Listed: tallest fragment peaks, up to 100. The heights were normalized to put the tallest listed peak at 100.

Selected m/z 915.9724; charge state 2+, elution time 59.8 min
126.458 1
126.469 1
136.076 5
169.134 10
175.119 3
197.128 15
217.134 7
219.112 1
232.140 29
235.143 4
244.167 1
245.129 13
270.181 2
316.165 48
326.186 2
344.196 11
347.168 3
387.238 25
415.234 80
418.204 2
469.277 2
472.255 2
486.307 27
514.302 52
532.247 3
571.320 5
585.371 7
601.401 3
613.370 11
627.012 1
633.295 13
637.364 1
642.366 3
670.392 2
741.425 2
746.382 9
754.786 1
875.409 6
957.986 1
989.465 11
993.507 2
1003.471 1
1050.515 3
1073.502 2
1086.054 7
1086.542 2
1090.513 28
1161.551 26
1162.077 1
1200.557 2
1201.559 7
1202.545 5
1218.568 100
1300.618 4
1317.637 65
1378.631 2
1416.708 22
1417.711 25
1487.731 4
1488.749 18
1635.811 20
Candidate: VPFAVVGATNEITNADGR
Confidence in the match: secure
PTMs: none
Precursor mass error: +1.7 ppm
Matched intensity: 87%
Cleavages seen: 15 of 17
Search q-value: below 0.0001
From protein: Septin-type G domain-containing protein (SMACR_00919, A0A8S8ZRU6)
Order not fixed by the main ion series: V1-P2, N10-E11
Identified fragments:
y1 +R 175.119
y2 +G 232.140
y3 +D 347.168
y4 +A 418.204
y5 +N 532.247
y6 +T 633.295
y7 +I 746.382
y9 +NE 989.465
y10 +T 1090.513
y11 +A 1161.551
y12 +G 1218.568
y13 +V 1317.637
y14 +V 1416.708
y15 +A 1487.731
b2 +VP 197.128
b3 +F 344.196
b4 +A 415.234
b5 +V 514.302
b6 +V 613.370
b7 +G 670.392
b8 +A 741.425
y12-18 1200.557
y13-17 1300.618
b3-18 326.186
a2 169.134
a4 387.238
a5 486.307
a6 585.371
internal-PF-28 217.134
internal-FA 219.112
internal-PF 245.129
internal-AVV 270.181
internal-PFA 316.165
internal-PFAVVG 571.320
y14 M+1 1417.711

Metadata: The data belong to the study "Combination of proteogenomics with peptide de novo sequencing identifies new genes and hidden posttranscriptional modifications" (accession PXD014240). This one is from Sordaria macrospora. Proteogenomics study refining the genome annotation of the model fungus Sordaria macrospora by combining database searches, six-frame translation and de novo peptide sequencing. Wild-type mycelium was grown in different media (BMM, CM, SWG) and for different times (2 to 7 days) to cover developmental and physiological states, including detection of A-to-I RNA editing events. Sample details: strain: R19027 (wild type); genotype: wild type; genome: PRJNA391581; material: mycelium; time: 7 days; medium: BMM liquid medium; method: trypsin digestion, pH 8. The peptides come from proteins digested with trypsin.